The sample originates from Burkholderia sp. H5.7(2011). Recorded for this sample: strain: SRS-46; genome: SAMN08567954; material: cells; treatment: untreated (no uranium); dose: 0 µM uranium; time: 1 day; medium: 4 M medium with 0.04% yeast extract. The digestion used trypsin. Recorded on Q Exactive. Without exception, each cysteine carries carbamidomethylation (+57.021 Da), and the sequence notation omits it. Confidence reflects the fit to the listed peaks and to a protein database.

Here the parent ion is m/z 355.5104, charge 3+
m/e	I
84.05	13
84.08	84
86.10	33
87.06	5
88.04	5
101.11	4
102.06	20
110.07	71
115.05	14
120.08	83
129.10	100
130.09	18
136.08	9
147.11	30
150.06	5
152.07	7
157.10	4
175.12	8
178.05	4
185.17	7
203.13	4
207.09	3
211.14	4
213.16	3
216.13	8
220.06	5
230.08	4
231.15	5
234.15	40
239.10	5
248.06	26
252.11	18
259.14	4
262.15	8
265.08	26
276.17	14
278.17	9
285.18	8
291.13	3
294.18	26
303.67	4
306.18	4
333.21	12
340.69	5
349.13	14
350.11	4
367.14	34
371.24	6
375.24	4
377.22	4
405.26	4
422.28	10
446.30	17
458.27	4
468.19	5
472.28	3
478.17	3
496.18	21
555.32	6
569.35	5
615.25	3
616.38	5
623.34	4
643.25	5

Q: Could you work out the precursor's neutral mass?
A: Multiplying (m/z − 1.00728) by 3 gives a neutral mass of 1063.509 Da.

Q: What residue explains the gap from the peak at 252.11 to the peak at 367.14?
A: Measured gap 115.03 versus residue mass 115.03: a match to aspartate (D).

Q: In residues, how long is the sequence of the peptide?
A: 8 residues in total.

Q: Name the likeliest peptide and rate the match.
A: HNDEFKFK (secure)

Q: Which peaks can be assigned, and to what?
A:
| m/z | ion |
|---|---|
| 84.05 | imm. E-18 |
| 84.08 | imm. K-17 |
| 87.06 | imm. N |
| 88.04 | imm. D |
| 101.11 | imm. K |
| 102.06 | imm. E |
| 110.07 | imm. H |
| 120.08 | imm. F |
| 129.10 | y1-18 |
| 130.09 | y1-17 |
| 147.11 | y1 |
| 252.11 | b2 |
| 276.17 | y2-18 |
| 285.18 | y4^2 |
| 294.18 | y2 |
| 340.69 | y5-18^2 |
| 349.13 | b3-18 |
| 350.11 | b3-17 |
| 367.14 | b3 |
| 422.28 | y3 |
| 468.19 | a4 |
| 478.17 | b4-18 |
| 496.18 | b4 |
| 569.35 | y4 |
| 615.25 | a5 |
| 643.25 | b5 |

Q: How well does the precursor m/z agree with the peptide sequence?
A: m/z (calc) = 355.5102; error = +0.6 ppm.

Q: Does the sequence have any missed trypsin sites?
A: 1 in total, after K6.

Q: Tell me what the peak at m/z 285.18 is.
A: The signal at m/z 285.18 corresponds to y4^2, namely the last 4 residues (FKFK), charge 2+.

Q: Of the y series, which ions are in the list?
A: y1, y2, y3 and y4.